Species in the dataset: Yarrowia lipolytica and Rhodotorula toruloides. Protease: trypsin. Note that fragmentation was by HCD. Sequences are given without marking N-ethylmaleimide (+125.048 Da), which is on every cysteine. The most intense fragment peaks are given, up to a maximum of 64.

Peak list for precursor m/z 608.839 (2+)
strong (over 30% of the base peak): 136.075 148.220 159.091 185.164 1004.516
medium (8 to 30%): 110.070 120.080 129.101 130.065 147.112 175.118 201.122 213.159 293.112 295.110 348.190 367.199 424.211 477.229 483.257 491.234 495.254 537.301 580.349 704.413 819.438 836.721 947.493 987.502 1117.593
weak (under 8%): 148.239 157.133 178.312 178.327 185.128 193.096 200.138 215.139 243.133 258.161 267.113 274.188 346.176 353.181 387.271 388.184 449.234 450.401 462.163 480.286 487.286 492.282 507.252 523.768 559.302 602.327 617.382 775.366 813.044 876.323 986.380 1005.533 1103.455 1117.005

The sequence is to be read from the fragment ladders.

With a charge of 2+, the precursor at m/z 608.839 amounts to 1215.663 Da as a neutral molecule.

y ions: C-terminus first, starting mass water plus a proton (19.018):
y1 175.118: +156.100 = R
y2 274.188: +99.070 = V
y(n) 617.382: +343.194 = an unresolved gap
y(n) 704.413: +87.031 = S
y(n) 819.438: +115.025 = D
y(n) 947.493: +128.055 = Q
y(n) 1004.516: +57.023 = G
y(n) 1117.593: +113.077 = L/I
From the final y ion to the full peptide (MH+): 99.08 = V

What the steps support is VLGQDS{343.194}VR; they leave the rest open. Leu and Ile weigh the same, so both are written L.

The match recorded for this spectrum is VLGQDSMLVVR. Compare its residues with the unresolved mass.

343.194 Da is MLV, whose residues add up to 343.193.
Calculated mass 1215.665 Da; observed 1215.663 Da.

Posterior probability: 0.99
Labelled peaks: 1004.52 -> y9 | 185.16 -> a2 | 213.16 -> b2 | 819.44 -> y7 | 175.12 -> y1 | 495.25 -> b5-H2O | 987.50 -> y9-NH3 | 704.41 -> y6 | 1117.59 -> y10 | 947.49 -> y8 | 462.16 -> internal QDSM | 559.30 -> y10²⁺ | 617.38 -> y5 | 274.19 -> y2